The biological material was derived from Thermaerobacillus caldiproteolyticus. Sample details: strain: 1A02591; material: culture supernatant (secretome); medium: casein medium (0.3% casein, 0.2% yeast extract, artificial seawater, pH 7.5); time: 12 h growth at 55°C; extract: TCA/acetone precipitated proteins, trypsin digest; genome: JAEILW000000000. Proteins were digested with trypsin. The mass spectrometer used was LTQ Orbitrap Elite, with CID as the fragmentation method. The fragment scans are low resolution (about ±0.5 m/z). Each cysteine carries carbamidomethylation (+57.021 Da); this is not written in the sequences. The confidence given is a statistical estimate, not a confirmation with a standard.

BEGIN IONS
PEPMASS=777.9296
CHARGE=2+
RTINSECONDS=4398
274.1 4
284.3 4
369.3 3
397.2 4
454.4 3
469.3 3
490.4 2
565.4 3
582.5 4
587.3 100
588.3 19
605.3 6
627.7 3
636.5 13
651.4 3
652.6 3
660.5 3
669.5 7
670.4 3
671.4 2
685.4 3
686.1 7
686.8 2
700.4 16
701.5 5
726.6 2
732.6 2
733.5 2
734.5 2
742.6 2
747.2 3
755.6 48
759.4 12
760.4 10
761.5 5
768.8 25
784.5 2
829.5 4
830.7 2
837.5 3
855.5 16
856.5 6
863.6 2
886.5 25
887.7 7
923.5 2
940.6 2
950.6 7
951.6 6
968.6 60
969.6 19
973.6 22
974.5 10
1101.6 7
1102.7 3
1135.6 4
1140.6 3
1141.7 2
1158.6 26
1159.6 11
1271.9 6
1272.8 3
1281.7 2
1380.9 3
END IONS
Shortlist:
#1 IAVIGQSGEIPSEVR | 0.99
Elemental formula: C67H115N19O23
Monoisotopic mass: 1553.8413 Da
Precursor mass error: +2.1 ppm
Bond coverage: 12 of 14
Organism: Thermaerobacillus caldiproteolyticus
Order not shown by the fragments: I1-A2, S12-E13
Peaks accounted for:
m/z 274.1: y2 +VR
m/z 490.4: y4 +SE
m/z 587.3: y5 +P
m/z 700.4: y6 +I
m/z 829.5: y7 +E
m/z 886.5: y8 +G
m/z 973.6: y9 +S
m/z 1101.6: y10 +Q
m/z 1158.6: y11 +G
m/z 636.5: y12 2+ +I
m/z 686.1: y13 2+ +V
m/z 284.3: b3 +IAV
m/z 397.2: b4 +I
m/z 454.4: b5 +G
m/z 582.5: b6 +Q
m/z 669.5: b7 +S
m/z 855.5: b9 +GE
m/z 968.6: b10 +I
m/z 1281.7: b13 +PSE
m/z 1380.9: b14 +V
m/z 1140.6: y11-H2O
m/z 565.4: b6-NH3
m/z 651.4: b7-H2O
m/z 837.5: b9-H2O
m/z 950.6: b10-H2O
m/z 1135.6: b12-NH3
m/z 369.3: a4
m/z 940.6: a10
m/z 768.8: precursor-H2O 2+
m/z 588.3: y5 M+1
m/z 670.4: b7 M+1
m/z 701.5: y6 M+1
m/z 856.5: b9 M+1
m/z 969.6: b10 M+1
m/z 974.5: y9 M+1
m/z 1102.7: y10 M+1
m/z 1141.7: y11-H2O M+1
m/z 1159.6: y11 M+1